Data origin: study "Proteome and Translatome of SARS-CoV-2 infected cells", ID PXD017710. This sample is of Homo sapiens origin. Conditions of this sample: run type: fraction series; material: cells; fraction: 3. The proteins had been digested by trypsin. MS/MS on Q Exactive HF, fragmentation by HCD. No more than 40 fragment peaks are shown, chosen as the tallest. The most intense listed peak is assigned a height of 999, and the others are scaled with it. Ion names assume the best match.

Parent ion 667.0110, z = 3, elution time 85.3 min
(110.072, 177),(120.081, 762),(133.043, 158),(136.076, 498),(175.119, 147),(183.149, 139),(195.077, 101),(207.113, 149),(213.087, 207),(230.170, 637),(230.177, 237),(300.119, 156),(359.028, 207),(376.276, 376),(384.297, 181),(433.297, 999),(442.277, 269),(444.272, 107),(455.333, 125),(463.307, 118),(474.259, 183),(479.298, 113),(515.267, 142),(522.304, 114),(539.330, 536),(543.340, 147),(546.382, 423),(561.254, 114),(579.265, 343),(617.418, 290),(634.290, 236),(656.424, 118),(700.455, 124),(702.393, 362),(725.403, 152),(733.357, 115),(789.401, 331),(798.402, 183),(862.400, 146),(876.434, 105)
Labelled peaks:
- y1 +K[TMT6plex], 376.276
- y2 +G, 433.297
- y3 +L, 546.382
- y4 +A, 617.418
- y11+++, 474.259
- b3 +[TMT6plex]-DM[Oxidation]S, 579.265
- b5 +PL, 789.401
- b6 +S, 876.434
- y5-CH4SO, 700.455
- b3-CH4SO, 515.267
- b3-H2O, 561.254
- b5-CH4SO, 725.403
- cleaved tag, 230.170
ID: [TMT6plex]-DM[Oxidation]SPLSETEM[Oxidation]ALGK[TMT6plex] [almost certain, 99%]
Mass error: +2.8 ppm | Backbone bonds with an ion: 7 of 13 | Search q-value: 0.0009 | Protein match: Microtubule-associated protein 4 (MAP4, P27816) | Residues: 505-518 | Species: Homo sapiens